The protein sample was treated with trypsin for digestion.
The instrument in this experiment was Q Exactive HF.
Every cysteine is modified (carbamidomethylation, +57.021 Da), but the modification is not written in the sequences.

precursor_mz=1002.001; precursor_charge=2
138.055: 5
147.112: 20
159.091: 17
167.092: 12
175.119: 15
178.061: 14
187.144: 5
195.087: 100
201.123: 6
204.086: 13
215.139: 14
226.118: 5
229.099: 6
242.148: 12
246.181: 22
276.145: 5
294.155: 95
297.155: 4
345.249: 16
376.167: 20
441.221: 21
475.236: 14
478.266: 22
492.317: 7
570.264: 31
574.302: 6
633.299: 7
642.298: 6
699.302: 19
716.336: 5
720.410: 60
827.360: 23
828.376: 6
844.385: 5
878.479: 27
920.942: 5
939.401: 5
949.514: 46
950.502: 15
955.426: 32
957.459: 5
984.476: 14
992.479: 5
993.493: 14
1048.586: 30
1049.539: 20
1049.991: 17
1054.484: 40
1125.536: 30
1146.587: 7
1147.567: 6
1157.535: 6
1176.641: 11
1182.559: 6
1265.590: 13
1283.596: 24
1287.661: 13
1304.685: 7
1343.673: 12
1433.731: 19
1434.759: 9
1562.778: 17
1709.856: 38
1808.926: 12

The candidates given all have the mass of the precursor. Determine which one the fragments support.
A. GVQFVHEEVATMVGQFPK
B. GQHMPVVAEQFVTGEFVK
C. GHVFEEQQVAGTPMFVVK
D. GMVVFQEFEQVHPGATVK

The answer is GHVFEEQQVAGTPMFVVK, option C.

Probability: 90%
Assigned peaks:
147.112 y1
167.092 a2
195.087 b2
229.099 internal-PM
246.181 y2
276.145 b3-H2O
294.155 b3
345.249 y3
376.167 internal-PMF
441.221 b4
475.236 internal-PMFV
492.317 y4
570.264 b5
574.302 internal-PMFVV
633.299 b12-H2O(2+)
642.298 b12(2+)
699.302 b6
720.410 y6
827.360 b7
878.479 y8
949.514 y9
955.426 b8
993.493 p-NH3(2+)
1048.586 y10
1054.484 b9
1125.536 b10
1176.641 y11
1182.559 b11
1265.590 b12-H2O
1283.596 b12
1287.661 y12-NH3
1304.685 y12
1433.731 y13
1562.778 y14
1709.856 y15
1808.926 y16